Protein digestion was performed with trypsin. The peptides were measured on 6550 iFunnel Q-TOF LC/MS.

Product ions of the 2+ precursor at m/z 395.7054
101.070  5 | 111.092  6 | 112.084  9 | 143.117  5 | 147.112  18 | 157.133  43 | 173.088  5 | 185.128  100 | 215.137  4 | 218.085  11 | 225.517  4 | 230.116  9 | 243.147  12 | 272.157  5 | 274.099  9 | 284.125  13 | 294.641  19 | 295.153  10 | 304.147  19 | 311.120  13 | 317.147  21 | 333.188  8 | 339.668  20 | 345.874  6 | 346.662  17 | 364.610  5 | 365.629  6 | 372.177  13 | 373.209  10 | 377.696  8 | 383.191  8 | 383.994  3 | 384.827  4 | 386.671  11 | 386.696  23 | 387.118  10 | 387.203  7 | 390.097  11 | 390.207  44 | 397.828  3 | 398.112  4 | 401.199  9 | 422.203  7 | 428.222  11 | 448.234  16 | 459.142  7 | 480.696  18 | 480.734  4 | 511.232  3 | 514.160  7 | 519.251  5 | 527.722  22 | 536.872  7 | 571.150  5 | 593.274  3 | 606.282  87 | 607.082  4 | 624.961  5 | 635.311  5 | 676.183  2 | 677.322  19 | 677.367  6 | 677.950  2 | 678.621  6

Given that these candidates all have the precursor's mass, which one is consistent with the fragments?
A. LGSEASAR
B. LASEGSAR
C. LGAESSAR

LASEGSAR, choice B.

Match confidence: firm, 99%
Interpreted peaks: 333.188 = y3; 390.207 = y4; 519.251 = y5; 606.282 = y6; 677.322 = y7; 185.128 = b2; 272.157 = b3; 401.199 = b4; 294.641 = y6-H2O²⁺; 383.191 = b4-H2O; 157.133 = a2; 373.209 = a4; 386.696 = parent-H2O²⁺